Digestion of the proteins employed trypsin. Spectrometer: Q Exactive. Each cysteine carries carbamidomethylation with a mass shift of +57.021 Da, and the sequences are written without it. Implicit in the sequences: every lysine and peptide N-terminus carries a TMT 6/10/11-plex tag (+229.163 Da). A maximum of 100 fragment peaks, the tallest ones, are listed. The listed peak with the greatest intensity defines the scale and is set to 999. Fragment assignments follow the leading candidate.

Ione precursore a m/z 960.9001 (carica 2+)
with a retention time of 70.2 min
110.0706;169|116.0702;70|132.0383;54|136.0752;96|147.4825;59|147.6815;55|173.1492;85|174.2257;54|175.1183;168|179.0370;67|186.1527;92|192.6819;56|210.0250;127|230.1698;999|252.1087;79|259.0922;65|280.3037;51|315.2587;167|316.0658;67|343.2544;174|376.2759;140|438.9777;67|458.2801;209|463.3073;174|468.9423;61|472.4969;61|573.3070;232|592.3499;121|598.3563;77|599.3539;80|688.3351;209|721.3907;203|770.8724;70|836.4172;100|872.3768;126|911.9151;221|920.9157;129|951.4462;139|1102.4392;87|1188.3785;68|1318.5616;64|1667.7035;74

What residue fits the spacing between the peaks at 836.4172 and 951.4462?
They sit 115.0290 apart, and that matches aspartate (D) (residue mass 115.0269).

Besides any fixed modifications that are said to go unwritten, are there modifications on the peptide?
Yes, it has phosphorylation on S5.

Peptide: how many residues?
It has 12 residues.

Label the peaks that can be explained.
| m/z | ion |
|---|---|
| 376.2759 | y1 +K |
| 463.3073 | y2 +S |
| 592.3499 | y3 +E |
| 721.3907 | y4 +E |
| 836.4172 | y5 +D |
| 951.4462 | y6 +D |
| 343.2544 | b1 +L |
| 458.2801 | b2 +D |
| 573.3070 | b3 +D |
| 688.3351 | b4 +D |
| 872.3768 | b6-H3PO4 |
| 1102.4392 | b8-H3PO4 |
| 315.2587 | a1 |
| 911.9151 | precursor-H3PO4(2+) |
| 259.0922 | internal EE |
| 230.1698 | intact tag |

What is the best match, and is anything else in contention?
LDDDS[Phospho]DDDEESK [99%]

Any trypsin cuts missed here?
None were missed.

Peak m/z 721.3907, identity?
Assignment for m/z 721.3907: y4, i.e. the last 4 residues (EESK), charge 1+.

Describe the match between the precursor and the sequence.
The calculated m/z comes out at 960.9036, for an error of -3.7 ppm.